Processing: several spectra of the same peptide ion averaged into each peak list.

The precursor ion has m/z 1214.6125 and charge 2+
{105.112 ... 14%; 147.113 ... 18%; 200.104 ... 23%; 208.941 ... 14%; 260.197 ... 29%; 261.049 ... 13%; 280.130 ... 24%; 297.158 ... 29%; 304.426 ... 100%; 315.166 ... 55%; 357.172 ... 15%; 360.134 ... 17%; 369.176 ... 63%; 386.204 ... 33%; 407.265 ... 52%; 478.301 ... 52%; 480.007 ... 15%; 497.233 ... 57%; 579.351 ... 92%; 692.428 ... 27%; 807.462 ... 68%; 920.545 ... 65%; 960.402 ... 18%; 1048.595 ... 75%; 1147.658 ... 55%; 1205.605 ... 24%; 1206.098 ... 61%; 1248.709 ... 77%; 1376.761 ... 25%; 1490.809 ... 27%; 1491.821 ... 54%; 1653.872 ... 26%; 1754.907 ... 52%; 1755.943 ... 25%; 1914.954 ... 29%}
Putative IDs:
* QSVAQC(cam)TYNQTVQLDITAFLK, probability 0.99
Molecular formula: C106H170N28O35S
Calculated mass: 2427.2104 Da
Intensity explained: 80%
Cleavages seen: 18 of 20
Order not shown by the fragments: Q1-V3
Marked peaks: y(1) 147.11 | internal-AQ 200.10 | y(2) 260.20 | b(3)-H2O 297.16 | b(3) 315.17 | internal-QLD 357.17 | internal-AQC(cam) 360.13 | b(4)-NH3 369.18 | b(4) 386.20 | y(3) 407.27 | y(4) 478.30 | b(5)-NH3 497.23 | y(5) 579.35 | y(6) 692.43 | y(7) 807.46 | y(8) 920.55 | y(9) 1048.60 | y(10) 1147.66 | prec-H2O++ 1205.61 | prec-NH3++ 1206.10 | y(11) 1248.71 | y(12) 1376.76 | y(13) 1490.81 | y(14) 1653.87 | y(15) 1754.91 | y(16) 1914.95

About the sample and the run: Organism: Escherichia coli. Fragmentation was done with HCD.